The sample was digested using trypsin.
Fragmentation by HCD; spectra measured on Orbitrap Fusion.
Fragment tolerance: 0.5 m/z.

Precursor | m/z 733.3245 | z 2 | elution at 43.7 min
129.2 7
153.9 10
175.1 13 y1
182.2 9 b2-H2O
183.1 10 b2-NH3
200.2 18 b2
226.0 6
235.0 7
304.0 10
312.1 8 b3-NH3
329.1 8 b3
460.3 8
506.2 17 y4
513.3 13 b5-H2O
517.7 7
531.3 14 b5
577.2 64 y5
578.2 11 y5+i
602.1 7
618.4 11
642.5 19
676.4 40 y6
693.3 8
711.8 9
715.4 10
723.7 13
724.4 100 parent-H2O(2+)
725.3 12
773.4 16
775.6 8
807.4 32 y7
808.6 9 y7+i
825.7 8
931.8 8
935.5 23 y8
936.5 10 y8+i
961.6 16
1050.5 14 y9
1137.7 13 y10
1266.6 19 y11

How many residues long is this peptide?
13 residues long.

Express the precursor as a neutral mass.
Mass (neutral) 1464.634 Da, computed as (m/z − 1.00728) × 2.

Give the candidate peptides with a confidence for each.
QAESDQMVAAMER, confident